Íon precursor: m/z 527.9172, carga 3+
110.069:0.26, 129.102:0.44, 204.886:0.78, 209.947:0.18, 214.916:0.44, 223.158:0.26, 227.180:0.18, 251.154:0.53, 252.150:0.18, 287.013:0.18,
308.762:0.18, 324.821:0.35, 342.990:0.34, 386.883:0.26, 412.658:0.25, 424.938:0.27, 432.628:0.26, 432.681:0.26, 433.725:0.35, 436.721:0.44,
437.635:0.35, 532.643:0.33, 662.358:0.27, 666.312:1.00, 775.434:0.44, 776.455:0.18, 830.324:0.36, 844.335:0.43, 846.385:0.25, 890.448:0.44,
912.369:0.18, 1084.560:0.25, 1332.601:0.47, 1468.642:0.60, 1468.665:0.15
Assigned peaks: 662.358: y5; 775.434: y6; 890.448: y7; 1084.560: y9; 666.312: y11(2+); 1468.665: y12; 251.154: b2; 436.721: y7-H2O(2+); 223.158: a2; 110.069: immonium H
Best match: LHC(cam)SGHDLSEWLK
Match confidence: almost certain, 99%
Modifications: carbamidomethylation on C3
Elemental formula: C69H104N20O21S
Calculated monoisotopic mass: 1580.7406 Da
Share of listed intensity explained: 33%
Bond coverage: 6 of 12
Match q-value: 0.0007
Protein match: SPACA5 isoform 1 (CK820_G0053149, A0A663D795)
Position in protein: 133-145
Organism: Pan troglodytes
Order taken from the database: C3-S4, G5-H6, S9-K13

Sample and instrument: Organisms in this study: Pan troglodytes and Pongo pygmaeus. Sample details: material: sperm cells. The peptides come from proteins digested with trypsin. The instrument used was Orbitrap Fusion.